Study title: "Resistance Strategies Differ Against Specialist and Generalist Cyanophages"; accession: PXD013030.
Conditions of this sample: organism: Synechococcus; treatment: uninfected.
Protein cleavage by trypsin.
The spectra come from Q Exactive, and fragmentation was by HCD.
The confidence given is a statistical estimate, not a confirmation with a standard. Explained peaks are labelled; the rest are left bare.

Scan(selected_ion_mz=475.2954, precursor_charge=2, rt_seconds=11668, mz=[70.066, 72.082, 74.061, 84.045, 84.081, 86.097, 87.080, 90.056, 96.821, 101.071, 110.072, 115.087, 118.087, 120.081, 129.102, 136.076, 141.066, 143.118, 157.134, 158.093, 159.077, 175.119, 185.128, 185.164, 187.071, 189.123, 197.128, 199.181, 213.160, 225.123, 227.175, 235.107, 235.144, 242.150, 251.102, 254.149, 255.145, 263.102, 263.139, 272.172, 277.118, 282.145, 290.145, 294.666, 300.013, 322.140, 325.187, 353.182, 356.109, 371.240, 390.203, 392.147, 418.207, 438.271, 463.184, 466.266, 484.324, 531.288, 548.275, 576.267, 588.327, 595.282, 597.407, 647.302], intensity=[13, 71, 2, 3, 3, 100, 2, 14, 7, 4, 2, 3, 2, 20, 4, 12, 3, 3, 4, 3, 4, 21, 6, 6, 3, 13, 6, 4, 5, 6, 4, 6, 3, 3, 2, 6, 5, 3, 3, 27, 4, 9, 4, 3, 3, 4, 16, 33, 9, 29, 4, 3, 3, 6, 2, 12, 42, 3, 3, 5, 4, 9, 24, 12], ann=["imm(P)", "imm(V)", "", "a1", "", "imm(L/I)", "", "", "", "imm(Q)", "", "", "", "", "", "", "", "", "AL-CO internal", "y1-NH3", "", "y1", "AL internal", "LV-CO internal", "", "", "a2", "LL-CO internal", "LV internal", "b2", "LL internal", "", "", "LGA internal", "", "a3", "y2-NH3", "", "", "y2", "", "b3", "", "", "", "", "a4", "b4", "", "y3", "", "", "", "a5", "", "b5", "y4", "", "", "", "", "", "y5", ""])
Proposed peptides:
1. (-17.03)-QLGALLVPR (confident, 99%)
Mass error: +0.6 ppm
Intensity explained: 71%
Bond coverage: 7 of 8
Neutral mass: 948.576 Da
Order taken from the database: Q1-L2